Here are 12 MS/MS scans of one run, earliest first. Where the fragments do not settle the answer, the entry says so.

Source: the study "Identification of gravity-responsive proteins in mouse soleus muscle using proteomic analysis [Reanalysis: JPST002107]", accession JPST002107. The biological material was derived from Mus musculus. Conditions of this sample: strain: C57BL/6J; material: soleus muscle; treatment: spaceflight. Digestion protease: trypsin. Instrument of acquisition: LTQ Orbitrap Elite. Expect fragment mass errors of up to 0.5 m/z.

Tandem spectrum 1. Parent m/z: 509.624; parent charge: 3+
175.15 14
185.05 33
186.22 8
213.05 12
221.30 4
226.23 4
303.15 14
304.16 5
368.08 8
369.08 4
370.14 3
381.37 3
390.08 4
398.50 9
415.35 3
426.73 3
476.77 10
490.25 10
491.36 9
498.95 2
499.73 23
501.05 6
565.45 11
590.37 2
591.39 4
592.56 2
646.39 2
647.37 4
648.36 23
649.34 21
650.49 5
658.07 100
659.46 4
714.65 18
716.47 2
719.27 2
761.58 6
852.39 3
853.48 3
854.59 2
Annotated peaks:
719.27	y6
565.45	y9^2 +PK(cam)Q
658.07	y11^2 +GK
714.65	y12^2 +L
476.77	y12^3
213.05	b2 +VL
398.50	b4 +GK
647.37	b11^2
185.05	a2
Best hit: VLGKPK(cam)QEELNSK (30%)

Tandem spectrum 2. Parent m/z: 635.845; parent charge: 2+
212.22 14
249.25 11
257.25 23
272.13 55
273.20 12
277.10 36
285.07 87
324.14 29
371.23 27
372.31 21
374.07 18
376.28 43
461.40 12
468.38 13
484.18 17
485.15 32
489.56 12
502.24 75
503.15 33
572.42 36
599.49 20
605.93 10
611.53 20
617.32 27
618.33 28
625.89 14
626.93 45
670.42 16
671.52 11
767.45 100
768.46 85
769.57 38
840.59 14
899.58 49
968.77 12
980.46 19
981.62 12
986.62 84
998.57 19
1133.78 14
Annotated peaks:
899.58	y7
986.62	y8 +S
1133.78	y9 +F
285.07	b2 +HF
840.59	b7
257.25	a2
626.93	precursor-H2O^2
Best hit: HFSPEELK(cam)VK (15%) / HFSPE(cam)ELKVK (10%) / HFSPEE(cam)LKVK (5%)
Same sequence; the site is what is uncertain.

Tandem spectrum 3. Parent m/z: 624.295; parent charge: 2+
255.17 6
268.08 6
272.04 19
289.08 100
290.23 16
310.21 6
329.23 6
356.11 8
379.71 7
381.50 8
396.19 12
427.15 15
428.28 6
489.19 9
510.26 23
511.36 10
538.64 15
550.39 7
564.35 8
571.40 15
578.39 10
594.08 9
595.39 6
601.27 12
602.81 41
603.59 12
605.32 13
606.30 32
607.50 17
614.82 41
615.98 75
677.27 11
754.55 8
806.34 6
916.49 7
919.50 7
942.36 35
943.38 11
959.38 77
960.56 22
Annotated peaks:
289.08	y2 +NR
564.35	y4 +C(cam)D
677.27	y5 +L
806.34	y6 +E
919.50	y7 +L
538.64	y8^2 +R
329.23	b2 +(carb)-ER
571.40	b4 +LE
959.38	b7 +LC(cam)D
272.04	y2-NH3
942.36	b7-NH3
614.82	precursor-H2O^2
943.38	b7-NH3 isotope
960.56	b7 isotope
Best hit: (carb)-ERLELC(cam)DNR (30%)

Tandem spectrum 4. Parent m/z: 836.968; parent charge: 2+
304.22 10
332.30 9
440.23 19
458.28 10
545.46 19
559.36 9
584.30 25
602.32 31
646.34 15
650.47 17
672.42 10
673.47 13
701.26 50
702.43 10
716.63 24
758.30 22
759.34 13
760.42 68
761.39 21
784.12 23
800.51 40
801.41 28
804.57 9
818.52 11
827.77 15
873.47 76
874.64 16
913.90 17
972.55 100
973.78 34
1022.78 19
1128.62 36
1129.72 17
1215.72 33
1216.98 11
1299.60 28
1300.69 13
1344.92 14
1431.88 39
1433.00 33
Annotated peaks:
332.30	y3 +GKK
545.46	y5 +NV
646.34	y6 +T
760.42	y7 +N
873.47	y8 +I
972.55	y9 +V
1215.72	y12 +SGV
1344.92	y13 +E
1431.88	y14 +S
716.63	y14^2
458.28	b4
602.32	b6 +SG
701.26	b7 +V
800.51	b8 +V
440.23	b4-H2O
584.30	b6-H2O
673.47	a7
1128.62	y11 or b11
827.77	precursor-H2O^2
702.43	b7 isotope
761.39	y7 isotope
874.64	y8 isotope
1433.00	y14 isotope
Best hit: (cam)-AISESGVVINTNVGKK (70%)

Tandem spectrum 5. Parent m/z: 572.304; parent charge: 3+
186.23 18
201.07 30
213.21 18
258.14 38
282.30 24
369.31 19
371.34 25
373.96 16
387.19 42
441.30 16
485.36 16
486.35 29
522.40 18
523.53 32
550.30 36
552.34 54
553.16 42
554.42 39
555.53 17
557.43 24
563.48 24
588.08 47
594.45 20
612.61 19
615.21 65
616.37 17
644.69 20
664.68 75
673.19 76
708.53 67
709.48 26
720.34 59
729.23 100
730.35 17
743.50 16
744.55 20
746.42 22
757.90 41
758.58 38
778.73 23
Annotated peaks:
550.30	y4
746.42	y6 +PV
373.96	y6^2
552.34	y9^2 +GK(cam)D
588.08	y10^2 +A
644.69	y11^2 +L
673.19	y12^2 +G
708.53	y13^2 +A
757.90	y14^2 +V
201.07	b2 +VT
371.34	b4 +VA
612.61	b7 +GLA
485.36	b10^2 +GK(cam)D
282.30	b3-H2O
594.45	b7-H2O
Best hit: VTVAGLAGK(cam)DPVQC(cam)SR (40%) / VTVAGLAGKD(cam)PVQC(cam)SR (30%)
Same sequence; the site is what is uncertain.

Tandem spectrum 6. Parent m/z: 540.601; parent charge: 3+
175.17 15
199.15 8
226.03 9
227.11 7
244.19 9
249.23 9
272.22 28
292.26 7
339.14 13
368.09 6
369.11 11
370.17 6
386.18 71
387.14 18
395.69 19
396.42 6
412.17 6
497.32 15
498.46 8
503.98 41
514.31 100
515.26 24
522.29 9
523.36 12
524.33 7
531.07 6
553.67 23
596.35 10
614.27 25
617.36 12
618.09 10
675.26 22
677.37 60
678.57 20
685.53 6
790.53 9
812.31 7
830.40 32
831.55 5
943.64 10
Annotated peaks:
175.17	y1 +R
272.22	y2 +P
386.18	y3 +N
514.31	y4 +K
677.37	y5 +Y
790.53	y6 +L
395.69	y6^2
503.98	y8^2 +SE
617.36	y10^2 +KV
614.27	b5
830.40	b7 +SE
369.11	b3-H2O
596.35	b5-H2O
812.31	b7-H2O
244.19	a2
497.32	y4-NH3 or b4-H2O
553.67	y9^2 or b9^2
675.26	y11^2 or b11^2
678.57	y5 isotope
831.55	b7 isotope
Best hit: C(pyrocam)QDKVSELYKNPR (75%)

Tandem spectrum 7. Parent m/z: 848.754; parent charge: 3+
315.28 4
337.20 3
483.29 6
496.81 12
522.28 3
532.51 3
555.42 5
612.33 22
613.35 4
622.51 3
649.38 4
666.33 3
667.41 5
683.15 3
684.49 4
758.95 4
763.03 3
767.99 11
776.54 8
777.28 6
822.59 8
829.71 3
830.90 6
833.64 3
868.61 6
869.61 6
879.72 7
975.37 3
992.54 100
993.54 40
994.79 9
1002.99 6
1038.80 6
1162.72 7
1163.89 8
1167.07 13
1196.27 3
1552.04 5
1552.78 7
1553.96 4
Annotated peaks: nothing assigned
Best hit: unidentified

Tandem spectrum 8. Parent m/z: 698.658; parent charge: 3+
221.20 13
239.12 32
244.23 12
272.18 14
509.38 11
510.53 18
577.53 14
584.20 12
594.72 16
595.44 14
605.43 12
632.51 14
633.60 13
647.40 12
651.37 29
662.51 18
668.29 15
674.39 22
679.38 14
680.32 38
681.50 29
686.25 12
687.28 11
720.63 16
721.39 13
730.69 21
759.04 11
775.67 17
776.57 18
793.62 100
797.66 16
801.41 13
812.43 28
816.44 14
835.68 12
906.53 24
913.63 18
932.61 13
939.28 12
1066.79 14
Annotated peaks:
595.44	y5
793.62	y7 +TP
906.53	y8 +L
1066.79	y9 +C(cam)
594.72	b9^2
651.37	b10^2 +L
939.28	b15^2
577.53	y5-H2O
776.57	y7-NH3
679.38	b5-H2O
680.32	b5-NH3
509.38	a4
Best hit: K(carb)HNNC(cam)MAEC(cam)LTPTIYAK (20%) / (carb)-KHNNC(cam)MAEC(cam)LTPTIYAK (15%)
Same sequence; the site is what is uncertain.

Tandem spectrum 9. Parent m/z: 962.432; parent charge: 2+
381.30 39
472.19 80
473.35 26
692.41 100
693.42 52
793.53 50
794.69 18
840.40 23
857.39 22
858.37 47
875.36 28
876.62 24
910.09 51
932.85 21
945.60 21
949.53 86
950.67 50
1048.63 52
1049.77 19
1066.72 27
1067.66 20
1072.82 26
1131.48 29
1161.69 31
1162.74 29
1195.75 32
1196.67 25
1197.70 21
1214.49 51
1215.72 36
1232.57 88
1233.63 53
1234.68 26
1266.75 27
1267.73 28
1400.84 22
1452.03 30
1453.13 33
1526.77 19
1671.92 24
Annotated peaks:
381.30	y3 +YAK
692.41	y6 +PTI
793.53	y7 +T
1066.72	y9 +C(cam)L
1195.75	y10 +E
1266.75	y11 +A
1671.92	y14 +NC(cam)M
858.37	b7
1131.48	b9 +C(cam)L
1232.57	b10 +T
840.40	b7-H2O
1214.49	b10-H2O
1526.77	b13-NH3
693.42	y6 isotope
794.69	y7 isotope
1067.66	y9 isotope
1196.67	y10 isotope
1233.63	b10 isotope
Best hit: HN(deam)NC(cam)MAEC(cam)LTPTIYAK (60%) / HNN(deam)C(cam)MAEC(cam)LTPTIYAK (20%)
Same sequence; the site is what is uncertain.

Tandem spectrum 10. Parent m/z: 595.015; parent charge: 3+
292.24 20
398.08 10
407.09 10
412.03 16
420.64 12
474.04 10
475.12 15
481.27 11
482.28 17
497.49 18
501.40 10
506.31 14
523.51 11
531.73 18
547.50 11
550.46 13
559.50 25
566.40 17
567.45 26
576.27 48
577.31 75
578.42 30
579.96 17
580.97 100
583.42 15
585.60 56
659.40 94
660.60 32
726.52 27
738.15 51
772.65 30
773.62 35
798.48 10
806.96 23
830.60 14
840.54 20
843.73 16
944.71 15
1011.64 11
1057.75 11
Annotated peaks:
501.40	y4
659.40	y6 +GT
772.65	y7 +L
843.73	y8 +A
944.71	y9 +T
1057.75	y10 +L
738.15	y14^2
806.96	y15^2 +H
726.52	b6
1011.64	b9 +LTA
506.31	b9^2
292.24	b2-NH3
497.49	b9-H2O^2
Best hit: K(carb)HGC(cam)TVLTALGTILKK (60%) / (carb)-KHGC(cam)TVLTALGTILKK (25%)
Same sequence; the site is what is uncertain.

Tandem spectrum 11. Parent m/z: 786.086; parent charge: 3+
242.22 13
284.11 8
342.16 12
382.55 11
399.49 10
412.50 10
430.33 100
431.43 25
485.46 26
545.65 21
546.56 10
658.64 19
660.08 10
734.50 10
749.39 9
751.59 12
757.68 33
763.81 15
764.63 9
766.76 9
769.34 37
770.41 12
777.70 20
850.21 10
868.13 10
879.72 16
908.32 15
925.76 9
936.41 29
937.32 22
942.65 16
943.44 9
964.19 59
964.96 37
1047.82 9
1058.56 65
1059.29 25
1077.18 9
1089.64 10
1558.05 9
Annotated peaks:
430.33	y4
658.64	y6 +LD
757.68	y7 +V
942.65	y8 +K(cam)
1089.64	y9 +F
660.08	y12^2 +TGA
936.41	y17^2
242.22	b2 +LK
485.46	b5 +GAD
925.76	b9
850.21	b16^2
964.19	b18^2 +LD
1077.18	b20^2 +PE
412.50	y4-H2O
545.65	y9^2 or y5
431.43	y4 isotope
Best hit: LKGADPEDVITGAFK(cam)VLDPEGK (70%)

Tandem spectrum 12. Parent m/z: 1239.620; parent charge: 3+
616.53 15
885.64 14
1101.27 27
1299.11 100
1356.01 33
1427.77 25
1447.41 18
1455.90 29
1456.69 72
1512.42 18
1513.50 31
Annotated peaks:
616.53	y6
885.64	y9 +GPD
1299.11	y24^2
1455.90	y28^2
1512.42	y29^2 +I
Best hit: ESSIYLIGGSIPEEDAGKLYNTC(cam)SVFGPDGSLLVK isolated at M+1 (30%) / ESSIYLIGGSIPEEDAGKLYN(deam)TC(cam)SVFGPDGSLLVK (25%)
The 1 Da shift has two readings: isotope or deamidation.